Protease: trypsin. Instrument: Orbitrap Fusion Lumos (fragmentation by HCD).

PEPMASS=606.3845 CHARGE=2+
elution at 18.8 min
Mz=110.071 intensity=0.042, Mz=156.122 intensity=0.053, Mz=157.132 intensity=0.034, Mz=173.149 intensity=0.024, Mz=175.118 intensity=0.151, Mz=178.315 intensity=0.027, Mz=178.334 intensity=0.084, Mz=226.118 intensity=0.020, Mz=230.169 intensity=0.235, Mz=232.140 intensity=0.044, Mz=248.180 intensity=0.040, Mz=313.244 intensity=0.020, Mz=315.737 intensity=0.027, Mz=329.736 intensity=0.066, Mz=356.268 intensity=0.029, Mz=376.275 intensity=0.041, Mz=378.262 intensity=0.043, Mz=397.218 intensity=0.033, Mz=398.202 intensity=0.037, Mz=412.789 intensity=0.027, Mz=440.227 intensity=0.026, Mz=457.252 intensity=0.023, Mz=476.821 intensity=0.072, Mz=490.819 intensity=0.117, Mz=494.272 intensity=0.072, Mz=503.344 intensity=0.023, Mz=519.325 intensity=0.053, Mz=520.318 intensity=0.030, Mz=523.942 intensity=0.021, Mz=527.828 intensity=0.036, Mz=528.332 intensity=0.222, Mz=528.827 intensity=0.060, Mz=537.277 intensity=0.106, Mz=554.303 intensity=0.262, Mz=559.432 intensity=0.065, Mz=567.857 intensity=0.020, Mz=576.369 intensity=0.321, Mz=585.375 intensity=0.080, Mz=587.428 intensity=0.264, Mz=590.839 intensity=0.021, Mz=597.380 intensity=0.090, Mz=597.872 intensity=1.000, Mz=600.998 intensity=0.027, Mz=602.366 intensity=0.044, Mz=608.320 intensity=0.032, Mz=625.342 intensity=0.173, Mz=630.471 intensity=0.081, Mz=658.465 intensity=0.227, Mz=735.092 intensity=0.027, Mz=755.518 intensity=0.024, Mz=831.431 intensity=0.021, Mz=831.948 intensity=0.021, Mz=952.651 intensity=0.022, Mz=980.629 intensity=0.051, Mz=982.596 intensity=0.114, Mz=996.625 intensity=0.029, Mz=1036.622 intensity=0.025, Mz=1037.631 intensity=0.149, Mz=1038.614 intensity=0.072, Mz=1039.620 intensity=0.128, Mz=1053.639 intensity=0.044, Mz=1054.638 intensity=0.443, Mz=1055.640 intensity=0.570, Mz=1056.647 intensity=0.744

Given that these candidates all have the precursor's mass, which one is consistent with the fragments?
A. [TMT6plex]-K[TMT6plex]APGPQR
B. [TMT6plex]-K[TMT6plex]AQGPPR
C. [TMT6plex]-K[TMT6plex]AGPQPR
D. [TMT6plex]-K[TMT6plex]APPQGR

D - [TMT6plex]-K[TMT6plex]APPQGR.

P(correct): 99%
Fragment matches: y1 = 175.12; internal PQ = 226.12; tag ion = 230.17; y2 = 232.14; y4-NH3 = 440.23; y4 = 457.25; b5++ = 490.82; b6++ = 519.33; y5-NH3 = 537.28; y5 = 554.30; a1 = 559.43; b1 = 587.43; prec-H2O++ = 597.38; prec-NH3++ = 597.87; y6-NH3 = 608.32; y6 = 625.34; a2 = 630.47; b2 = 658.47; b3 = 755.52; b5 = 980.63